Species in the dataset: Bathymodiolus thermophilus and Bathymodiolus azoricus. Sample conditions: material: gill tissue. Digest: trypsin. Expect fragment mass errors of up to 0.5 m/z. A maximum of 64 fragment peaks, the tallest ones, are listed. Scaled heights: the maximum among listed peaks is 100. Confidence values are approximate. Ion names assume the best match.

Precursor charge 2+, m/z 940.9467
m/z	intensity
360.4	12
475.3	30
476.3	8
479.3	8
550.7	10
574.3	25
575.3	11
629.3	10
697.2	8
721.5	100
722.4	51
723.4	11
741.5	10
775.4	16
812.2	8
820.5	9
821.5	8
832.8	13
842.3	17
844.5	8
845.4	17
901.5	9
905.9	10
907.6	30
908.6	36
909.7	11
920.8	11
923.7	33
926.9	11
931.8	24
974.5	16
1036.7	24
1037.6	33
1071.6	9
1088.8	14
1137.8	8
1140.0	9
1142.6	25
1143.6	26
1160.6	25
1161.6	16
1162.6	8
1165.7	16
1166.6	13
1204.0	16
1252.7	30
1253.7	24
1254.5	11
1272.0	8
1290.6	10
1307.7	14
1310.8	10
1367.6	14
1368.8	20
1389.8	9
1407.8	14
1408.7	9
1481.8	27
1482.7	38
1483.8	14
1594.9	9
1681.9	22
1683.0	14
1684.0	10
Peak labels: {"y6": 721.5, "y6 isotope": 722.4, "y4": 475.3, "y8": 907.6, "y11": 1252.7, "y13": 1481.8, "b11-NH3": 1143.6, "y5": 574.3, "b11-H2O": 1142.6, "b11": 1160.6, "y11 isotope": 1253.7, "p-H2O++": 931.8, "y9": 1036.7, "y15": 1681.9, "b8": 845.4, "b9": 974.5, "b11 isotope": 1161.6, "y10": 1165.7, "y12": 1367.6, "y15 isotope": 1683.0, "b12": 1307.7, "y10 isotope": 1166.6, "y3": 360.4, "y5 isotope": 575.3, "b6": 629.3, "y13++": 741.5, "b12-NH3": 1290.6, "y7": 820.5, "y14": 1594.9, "y4 isotope": 476.3}
Putative IDs:
1. AQSINDSEESVFVDNVK 0.99
Mods: none; Formula: C79H125N21O32; Precursor error: -0.6 ppm; Backbone bonds with an ion: 13 of 16; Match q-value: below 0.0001; Order not fixed by the main ion series: A1-Q2, N15-K17